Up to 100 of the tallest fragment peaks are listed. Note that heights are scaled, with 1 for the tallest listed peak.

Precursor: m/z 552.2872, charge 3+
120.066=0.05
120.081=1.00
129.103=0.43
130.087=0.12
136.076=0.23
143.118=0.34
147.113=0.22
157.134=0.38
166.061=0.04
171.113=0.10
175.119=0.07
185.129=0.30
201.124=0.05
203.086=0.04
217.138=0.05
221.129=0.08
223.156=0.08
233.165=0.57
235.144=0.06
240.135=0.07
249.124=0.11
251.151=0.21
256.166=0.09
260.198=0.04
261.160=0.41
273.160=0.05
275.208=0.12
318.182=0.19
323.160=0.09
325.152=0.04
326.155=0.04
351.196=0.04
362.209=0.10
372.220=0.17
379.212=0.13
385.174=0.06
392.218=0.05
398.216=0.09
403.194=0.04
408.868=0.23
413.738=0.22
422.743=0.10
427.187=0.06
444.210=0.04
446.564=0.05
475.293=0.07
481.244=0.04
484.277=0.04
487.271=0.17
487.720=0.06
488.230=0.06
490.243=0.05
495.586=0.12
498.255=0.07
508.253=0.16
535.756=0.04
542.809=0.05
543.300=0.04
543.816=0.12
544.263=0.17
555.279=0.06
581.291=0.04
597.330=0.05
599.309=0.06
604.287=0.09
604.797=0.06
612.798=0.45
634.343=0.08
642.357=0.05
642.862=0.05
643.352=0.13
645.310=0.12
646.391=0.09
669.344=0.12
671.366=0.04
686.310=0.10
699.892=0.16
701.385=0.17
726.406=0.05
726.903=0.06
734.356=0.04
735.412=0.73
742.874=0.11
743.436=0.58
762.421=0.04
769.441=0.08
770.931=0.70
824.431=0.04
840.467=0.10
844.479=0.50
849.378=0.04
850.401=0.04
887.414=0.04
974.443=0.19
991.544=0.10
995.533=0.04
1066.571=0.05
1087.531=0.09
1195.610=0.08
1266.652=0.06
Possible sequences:
1) GIFLHLSNQHEFGR | very high, 99%
Modified residues: none; Chemical formula: C75H111N23O20; Error: +1.3 ppm; Explained intensity: 27%; Bonds covered: 10 of 13; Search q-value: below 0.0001; Species: Mus musculus; Observed mass: 1653.840 Da; Order taken from the database: G1-I2, N8-Q9, F12-G13
Annotated peaks: 120.081 (F immonium), 143.118 (a2), 171.113 (b2), 175.119 (y1), 318.182 (b3), 323.160 (y5++), 379.212 (y3), 444.210 (y7++), 446.564 (y11+++), 490.243 (y4-H2O), 495.586 (y12+++), 508.253 (y4), 535.756 (y9-NH3++), 544.263 (y9++), 604.287 (y10-NH3++), 612.798 (y10++), 645.310 (y5), 669.344 (y11++), 734.356 (y12-NH3++), 742.874 (y12++), 887.414 (y7), 974.443 (y8), 1087.531 (y9)

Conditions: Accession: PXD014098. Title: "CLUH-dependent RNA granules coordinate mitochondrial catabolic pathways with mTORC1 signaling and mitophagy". Sample organism: Mus musculus. Sample details: material: primary hepatocytes; genotype: liver-specific Cluh knockout. Digestion: trypsin. The peptide ions were fragmented by HCD; the mass spectrometer was Q Exactive.